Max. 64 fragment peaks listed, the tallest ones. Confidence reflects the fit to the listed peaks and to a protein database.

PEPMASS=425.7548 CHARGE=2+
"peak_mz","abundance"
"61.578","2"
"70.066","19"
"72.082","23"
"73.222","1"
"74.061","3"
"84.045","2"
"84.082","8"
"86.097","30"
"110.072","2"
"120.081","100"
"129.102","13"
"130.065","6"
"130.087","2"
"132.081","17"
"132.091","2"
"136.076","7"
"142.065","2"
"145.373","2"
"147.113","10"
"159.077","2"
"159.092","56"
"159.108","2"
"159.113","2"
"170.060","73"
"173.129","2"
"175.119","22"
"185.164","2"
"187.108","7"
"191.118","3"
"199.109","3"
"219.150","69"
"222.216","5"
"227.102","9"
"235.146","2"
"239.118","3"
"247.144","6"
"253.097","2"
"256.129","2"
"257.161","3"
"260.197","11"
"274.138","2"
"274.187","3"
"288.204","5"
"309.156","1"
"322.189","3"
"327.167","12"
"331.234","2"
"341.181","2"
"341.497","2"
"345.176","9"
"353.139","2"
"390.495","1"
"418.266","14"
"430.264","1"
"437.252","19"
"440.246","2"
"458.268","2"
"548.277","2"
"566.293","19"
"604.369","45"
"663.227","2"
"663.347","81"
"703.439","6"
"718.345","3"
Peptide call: FVSVSALK
Confidence in the match: almost certain
Mods: none
Formula: C40H67N9O11
Monoisotopic mass: 849.4960 Da
Precursor mass error: -1.1 ppm
Bonds covered: 6 of 7
Protein's organism: Sordaria macrospora
Order taken from the database: S3-V4
Explained peaks:
72.082 → imm. V
84.082 → imm. K-NH3
86.097 → imm. L/I
120.081 → imm. F
129.102 → y1-H2O
130.087 → y1-NH3
147.113 → y1
159.077 → int SA
159.113 → int VS-CO
187.108 → int VS
219.150 → a2
247.144 → b2
256.129 → int SVS-H2O
260.197 → y2
274.138 → int SVS
331.234 → y3
345.176 → int SVSA
418.266 → y4
604.369 → y6
703.439 → y7

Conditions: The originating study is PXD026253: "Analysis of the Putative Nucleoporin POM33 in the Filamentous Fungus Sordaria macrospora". The sample comes from Sordaria macrospora. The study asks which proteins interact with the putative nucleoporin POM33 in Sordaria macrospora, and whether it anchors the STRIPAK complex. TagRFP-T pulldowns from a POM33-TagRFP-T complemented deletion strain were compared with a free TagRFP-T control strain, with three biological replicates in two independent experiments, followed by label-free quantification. Sample conditions: material: mycelium; medium: biomalt maize medium (BMM), liquid; time: 3 days growth; extract: anti-TagRFP-T pulldown, in-gel tryptic digest. The digesting enzyme was trypsin. These spectra were measured on Q Exactive HF. Multiply charged fragments may be listed at their singly charged m/z, since the data were charge-deconvoluted.